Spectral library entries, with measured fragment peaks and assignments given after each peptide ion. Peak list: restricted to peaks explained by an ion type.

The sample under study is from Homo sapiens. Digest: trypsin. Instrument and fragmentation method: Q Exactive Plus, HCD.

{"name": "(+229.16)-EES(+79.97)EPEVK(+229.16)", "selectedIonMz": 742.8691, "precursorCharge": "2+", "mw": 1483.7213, "peaks": [[227.102, 1, "int EP"], [230.170, 25, "whole tag"], [331.216, 5, "a1"], [359.211, 10, "b1"], [376.274, 17, "y1"], [460.259, 5, "a2"], [475.343, 11, "y2"], [488.254, 13, "b2"], [557.275, 13, "b3-H3PO4"], [604.385, 2, "y3"], [683.428, 1, "y4-H2O"], [686.318, 17, "b4-H3PO4"], [693.877, 100, "prec-H3PO4++"], [701.438, 29, "y4"], [733.860, 1, "prec-H2O++"], [812.469, 4, "y5-H2O"], [830.480, 5, "y5"], [899.501, 8, "y6-H3PO4"], [912.412, 8, "b6-H3PO4"], [1011.480, 5, "b7-H3PO4"], [1028.545, 5, "y7-H3PO4"]]}
Chance of being right: 99%